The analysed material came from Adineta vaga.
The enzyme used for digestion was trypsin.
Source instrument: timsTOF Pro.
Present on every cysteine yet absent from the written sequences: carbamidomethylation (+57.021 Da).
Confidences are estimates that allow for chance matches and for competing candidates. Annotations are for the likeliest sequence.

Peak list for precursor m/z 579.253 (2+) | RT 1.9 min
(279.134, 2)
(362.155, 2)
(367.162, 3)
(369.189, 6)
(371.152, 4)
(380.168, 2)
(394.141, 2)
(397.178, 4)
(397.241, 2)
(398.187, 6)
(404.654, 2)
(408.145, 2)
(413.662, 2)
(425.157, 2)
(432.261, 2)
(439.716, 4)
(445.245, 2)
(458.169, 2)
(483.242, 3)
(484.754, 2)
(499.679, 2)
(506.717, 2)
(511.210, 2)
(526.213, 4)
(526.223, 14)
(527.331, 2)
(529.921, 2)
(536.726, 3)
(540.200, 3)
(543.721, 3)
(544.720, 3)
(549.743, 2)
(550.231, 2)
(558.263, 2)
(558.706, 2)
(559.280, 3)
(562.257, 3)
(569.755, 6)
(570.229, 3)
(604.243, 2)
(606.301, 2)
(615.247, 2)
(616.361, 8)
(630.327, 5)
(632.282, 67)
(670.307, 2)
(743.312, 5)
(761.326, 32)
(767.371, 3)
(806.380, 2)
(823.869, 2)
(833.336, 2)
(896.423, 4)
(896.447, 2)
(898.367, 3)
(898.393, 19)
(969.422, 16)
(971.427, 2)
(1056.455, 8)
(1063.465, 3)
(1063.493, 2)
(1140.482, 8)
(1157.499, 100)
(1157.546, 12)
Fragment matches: 632.282 y5+; 761.326 y6+ +E; 898.393 y7+ +H; 969.422 y8+ +A; 1056.455 y9+ +S; 397.178 b4+; 526.223 b5+ +E; 743.312 y6-H2O+; 369.189 a4+; 1157.499 prec+; 458.169 internal-PECA
Potential peptides:
1. TSAHEPECAR, near certain
PTMs: only the fixed ones
Intensity explained: 64%
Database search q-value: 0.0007
Measured neutral mass: 1156.491 Da
Residues the ladder does not order: P6-R10